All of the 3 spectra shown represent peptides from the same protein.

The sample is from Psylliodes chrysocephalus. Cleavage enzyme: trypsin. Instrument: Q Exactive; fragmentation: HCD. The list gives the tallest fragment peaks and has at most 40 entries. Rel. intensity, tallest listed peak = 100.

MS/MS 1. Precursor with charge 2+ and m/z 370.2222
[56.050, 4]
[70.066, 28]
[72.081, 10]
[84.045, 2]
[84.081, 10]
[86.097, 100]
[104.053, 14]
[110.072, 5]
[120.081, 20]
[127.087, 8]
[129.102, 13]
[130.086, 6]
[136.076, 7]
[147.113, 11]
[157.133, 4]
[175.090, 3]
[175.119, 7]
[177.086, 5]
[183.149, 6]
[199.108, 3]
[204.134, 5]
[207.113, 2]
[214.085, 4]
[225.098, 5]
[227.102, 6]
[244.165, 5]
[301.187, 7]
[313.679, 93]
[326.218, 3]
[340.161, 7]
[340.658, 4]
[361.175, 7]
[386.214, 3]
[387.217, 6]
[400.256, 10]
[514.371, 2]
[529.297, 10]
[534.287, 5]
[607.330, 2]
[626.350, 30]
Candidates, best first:
1. LPEVGPK 99%
Interpreted peaks: 86.097 (imm(L/I)) | 313.679 (y_6^2) | 626.350 (y_6) | 70.066 (imm(P)) | 129.102 (y_1-H2O) | 147.113 (y_1) | 84.081 (imm(K-NH3)) | 72.081 (imm(V)) | 400.256 (y_4) | 529.297 (y_5) | 301.187 (y_3) | 183.149 (a_2) | 227.102 (int PE) | 130.086 (y_1-NH3) | 244.165 (y_2) | 199.108 (int PE-CO) | 84.045 (imm(E-H2O))

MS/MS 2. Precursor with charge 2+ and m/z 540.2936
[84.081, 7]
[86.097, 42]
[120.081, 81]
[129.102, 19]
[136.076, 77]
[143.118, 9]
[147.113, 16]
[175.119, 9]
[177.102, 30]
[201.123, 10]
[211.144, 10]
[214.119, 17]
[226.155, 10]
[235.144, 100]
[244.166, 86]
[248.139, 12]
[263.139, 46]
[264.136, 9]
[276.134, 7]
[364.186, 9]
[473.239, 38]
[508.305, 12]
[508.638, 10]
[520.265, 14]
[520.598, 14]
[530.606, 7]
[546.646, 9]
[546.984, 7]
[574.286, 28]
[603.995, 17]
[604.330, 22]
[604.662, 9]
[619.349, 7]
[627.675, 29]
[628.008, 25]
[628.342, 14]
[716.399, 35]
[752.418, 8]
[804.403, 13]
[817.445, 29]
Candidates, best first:
1. YVTPLFDPK 99%
Interpreted peaks: 235.144 (a_2) | 244.166 (y_2) | 120.081 (imm(F)) | 136.076 (imm(Y)) | 263.139 (b_2) | 86.097 (imm(L/I)) | 473.239 (int PLFD) | 716.399 (y_6) | 817.445 (y_7) | 129.102 (y_1-H2O) | 147.113 (y_1) | 201.123 (int VT) | 211.144 (int PL) | 226.155 (y_2-H2O) | 364.186 (b_3) | 84.081 (imm(K-NH3)) | 619.349 (y_5)

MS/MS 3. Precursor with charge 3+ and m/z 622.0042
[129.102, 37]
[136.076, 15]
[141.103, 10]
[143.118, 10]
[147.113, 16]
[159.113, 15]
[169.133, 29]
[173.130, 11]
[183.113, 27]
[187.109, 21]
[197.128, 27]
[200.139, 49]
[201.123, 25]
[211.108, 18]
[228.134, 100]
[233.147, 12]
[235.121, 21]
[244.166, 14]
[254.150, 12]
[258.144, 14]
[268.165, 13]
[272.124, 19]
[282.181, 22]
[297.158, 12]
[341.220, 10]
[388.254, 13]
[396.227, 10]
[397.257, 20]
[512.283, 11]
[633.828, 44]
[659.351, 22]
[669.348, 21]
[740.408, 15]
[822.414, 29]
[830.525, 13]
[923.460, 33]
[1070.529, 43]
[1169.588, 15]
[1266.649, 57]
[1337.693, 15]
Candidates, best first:
1. INLSVAPVFTYFDHLK 99%
Interpreted peaks: 228.134 (b_2) | 1266.649 (y_10) | 200.139 (a_2) | 633.828 (y_10^2) | 1070.529 (y_8) | 129.102 (y_1-H2O) | 923.460 (y_7) | 169.133 (int PV-CO) | 822.414 (y_6) | 183.113 (int LS-H2O) | 197.128 (int PV) | 201.123 (int LS) | 659.351 (y_5) | 669.348 (y_11^2) | 187.109 (int SV) | 397.257 (y_3) | 211.108 (b_2-NH3) | 147.113 (y_1) | 159.113 (int SV-CO) | 136.076 (imm(Y)) | 1169.588 (y_9) | 1337.693 (y_11) | 258.144 (int SVA) | 268.165 (int VAP) | 173.130 (int LS-CO) | 512.283 (y_4) | 341.220 (b_3)

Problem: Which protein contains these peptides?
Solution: Peptidase M16C associated domain-containing protein (PSYICH_LOCUS8755, A0A9P0CYU9).

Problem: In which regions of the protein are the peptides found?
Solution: LPEVGPK (360-366), INLSVAPVFTYFDHLK (546-561), YVTPLFDPK (970-978).

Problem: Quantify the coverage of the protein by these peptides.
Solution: Covered: 32 of 1019 residues = 3%.